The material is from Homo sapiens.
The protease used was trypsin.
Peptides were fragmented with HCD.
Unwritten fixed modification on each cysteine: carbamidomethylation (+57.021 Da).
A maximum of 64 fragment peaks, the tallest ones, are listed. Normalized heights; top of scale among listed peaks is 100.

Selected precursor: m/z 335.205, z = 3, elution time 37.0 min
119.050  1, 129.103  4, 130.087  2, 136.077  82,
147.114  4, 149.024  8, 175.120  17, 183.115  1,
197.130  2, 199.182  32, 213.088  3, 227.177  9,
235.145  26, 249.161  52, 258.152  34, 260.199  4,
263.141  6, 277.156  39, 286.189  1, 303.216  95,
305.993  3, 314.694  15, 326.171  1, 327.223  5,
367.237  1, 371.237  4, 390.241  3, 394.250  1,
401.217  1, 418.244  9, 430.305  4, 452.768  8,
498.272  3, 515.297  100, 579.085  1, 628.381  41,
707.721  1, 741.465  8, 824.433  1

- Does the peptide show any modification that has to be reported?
  Nope.

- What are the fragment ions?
  175.120 [y1]; 303.216 [y2]; 418.244 [y3]; 515.297 [y4]; 258.152 [y4²⁺]; 628.381 [y5]; 314.694 [y5²⁺]; 741.465 [y6]; 371.237 [y6²⁺]; 452.768 [y7²⁺]; 263.141 [b2]; 286.189 [y2-NH3]; 401.217 [y3-NH3]; 498.272 [y4-NH3]; 235.145 [a2]; 199.182 [internal LL-CO]; 213.088 [internal PD]; 227.177 [internal LL]; 249.161 [internal YL-CO]; 277.156 [internal YL]; 326.171 [internal LPD]; 390.241 [internal YLL]; 136.077 [Y immonium]

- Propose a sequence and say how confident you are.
  VYLLPDKR [0.99]

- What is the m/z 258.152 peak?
  Ion y4²⁺ is the peak at m/z 258.152: the last 4 residues (PDKR), charge 2+.

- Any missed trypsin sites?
  The count is 1, after K7.